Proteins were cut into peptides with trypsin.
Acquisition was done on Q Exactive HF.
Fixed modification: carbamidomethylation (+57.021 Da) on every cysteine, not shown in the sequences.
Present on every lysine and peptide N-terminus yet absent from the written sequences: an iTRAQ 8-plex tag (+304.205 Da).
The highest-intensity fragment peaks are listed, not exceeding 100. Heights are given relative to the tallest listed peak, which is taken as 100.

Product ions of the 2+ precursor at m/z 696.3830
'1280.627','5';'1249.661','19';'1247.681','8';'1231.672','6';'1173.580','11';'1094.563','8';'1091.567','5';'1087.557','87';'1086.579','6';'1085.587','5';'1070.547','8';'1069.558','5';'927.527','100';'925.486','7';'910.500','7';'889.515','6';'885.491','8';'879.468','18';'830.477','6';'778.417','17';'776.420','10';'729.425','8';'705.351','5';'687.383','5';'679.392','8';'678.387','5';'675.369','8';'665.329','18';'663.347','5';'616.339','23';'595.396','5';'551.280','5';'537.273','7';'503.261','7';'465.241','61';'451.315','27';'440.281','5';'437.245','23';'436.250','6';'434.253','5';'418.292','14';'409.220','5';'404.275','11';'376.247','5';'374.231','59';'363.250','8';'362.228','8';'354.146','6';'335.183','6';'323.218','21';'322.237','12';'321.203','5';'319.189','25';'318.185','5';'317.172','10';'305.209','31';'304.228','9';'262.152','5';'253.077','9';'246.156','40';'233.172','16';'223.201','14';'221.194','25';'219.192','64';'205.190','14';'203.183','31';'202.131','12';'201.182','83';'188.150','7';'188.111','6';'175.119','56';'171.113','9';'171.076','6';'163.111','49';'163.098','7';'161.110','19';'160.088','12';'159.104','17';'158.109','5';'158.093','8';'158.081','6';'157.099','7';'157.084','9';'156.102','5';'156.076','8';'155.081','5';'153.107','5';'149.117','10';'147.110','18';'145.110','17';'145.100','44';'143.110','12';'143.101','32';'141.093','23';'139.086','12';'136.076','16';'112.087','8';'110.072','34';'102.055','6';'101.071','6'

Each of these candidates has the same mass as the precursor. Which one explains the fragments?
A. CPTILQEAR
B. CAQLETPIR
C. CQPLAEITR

A, namely CPTILQEAR. How many b and y ions does each candidate match? 11 for A, 3 for B and 3 for C.

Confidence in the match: 0.99
Ion assignments: 927.527 = y8+ | 465.241 = b1+ | 175.119 = y1+ | 246.156 = y2+ | 616.339 = y5+ | 437.245 = a1+ | 776.420 = b4+ | 729.425 = y6+ | 112.087 = imm R-NH3 | 158.093 = y1-NH3+ | 503.261 = y4+ | 910.500 = y8-NH3+ | 102.055 = imm E | 830.477 = y7+ | 101.071 = imm Q | 889.515 = b5+ | 663.347 = b3+ | 687.383 = precursor-H2O++